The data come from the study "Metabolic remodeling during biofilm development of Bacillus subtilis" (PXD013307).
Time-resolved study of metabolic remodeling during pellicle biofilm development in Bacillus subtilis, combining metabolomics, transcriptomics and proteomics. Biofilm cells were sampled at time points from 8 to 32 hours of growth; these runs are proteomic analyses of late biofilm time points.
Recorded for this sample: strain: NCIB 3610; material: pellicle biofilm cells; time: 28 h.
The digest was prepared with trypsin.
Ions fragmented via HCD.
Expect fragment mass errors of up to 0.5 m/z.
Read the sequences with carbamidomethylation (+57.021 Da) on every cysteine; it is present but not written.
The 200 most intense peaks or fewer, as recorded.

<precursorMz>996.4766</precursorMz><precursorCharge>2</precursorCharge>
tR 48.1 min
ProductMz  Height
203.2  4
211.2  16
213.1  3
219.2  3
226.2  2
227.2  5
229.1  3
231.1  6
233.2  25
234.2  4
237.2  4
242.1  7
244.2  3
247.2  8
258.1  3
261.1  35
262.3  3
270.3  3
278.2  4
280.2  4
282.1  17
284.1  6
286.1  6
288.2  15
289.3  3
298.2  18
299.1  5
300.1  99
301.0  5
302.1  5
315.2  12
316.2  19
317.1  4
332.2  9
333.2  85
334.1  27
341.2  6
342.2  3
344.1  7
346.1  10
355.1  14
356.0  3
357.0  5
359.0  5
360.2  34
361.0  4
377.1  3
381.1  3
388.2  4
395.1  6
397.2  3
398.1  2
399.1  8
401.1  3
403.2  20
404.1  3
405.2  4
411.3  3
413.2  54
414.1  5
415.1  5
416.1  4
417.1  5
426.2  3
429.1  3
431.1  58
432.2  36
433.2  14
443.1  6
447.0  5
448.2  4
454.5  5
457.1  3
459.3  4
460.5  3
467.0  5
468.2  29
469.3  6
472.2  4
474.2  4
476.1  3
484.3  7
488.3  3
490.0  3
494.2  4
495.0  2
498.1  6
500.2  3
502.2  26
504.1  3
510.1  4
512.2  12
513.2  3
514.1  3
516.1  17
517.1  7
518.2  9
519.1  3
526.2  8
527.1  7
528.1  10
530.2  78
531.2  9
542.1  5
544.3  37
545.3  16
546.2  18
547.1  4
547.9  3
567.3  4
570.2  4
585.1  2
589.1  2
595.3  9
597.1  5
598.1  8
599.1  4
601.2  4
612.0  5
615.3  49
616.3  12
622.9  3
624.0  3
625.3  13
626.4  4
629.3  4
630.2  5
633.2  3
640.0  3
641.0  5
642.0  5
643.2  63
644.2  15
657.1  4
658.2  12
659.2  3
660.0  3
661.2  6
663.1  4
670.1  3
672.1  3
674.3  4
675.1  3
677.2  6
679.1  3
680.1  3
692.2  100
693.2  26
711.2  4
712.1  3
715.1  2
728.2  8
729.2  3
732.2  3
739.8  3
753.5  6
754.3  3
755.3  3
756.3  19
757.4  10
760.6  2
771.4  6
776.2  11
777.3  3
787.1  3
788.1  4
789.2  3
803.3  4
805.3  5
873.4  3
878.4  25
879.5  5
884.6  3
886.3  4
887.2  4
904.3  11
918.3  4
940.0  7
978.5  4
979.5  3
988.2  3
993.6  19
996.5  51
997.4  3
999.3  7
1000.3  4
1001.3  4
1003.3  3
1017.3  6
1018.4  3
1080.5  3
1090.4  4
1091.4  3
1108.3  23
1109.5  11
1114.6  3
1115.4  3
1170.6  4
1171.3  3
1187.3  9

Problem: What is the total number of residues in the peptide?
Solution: A total of 17 residues.

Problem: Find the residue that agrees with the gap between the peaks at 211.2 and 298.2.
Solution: Peak-to-peak difference 87.0; matches serine (S), residue mass 87.0.

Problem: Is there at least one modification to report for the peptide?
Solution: None.

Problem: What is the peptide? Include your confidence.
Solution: LPSDMVIQDDGEPYVWK
How sure: very strong

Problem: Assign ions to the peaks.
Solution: y5 692.2, y2 333.2, b6 643.2, b4 413.2, a6 615.3, b5 544.3, y5 isotope 693.2, y7 878.4, y9 1108.3, b7 756.3, y8 993.6, b3 298.2, a5 516.1, b5 isotope 545.3, b2 211.2, b6 isotope 644.2, b6-H2O 625.3, y2-H2O 315.2, y9 isotope 1109.5, b7 isotope 757.4, y4 595.3, a7 728.2, b5-H2O 526.2, b9 999.3, b4-H2O 395.1, y7 isotope 879.5, b6-H2O isotope 626.4, b9 isotope 1000.3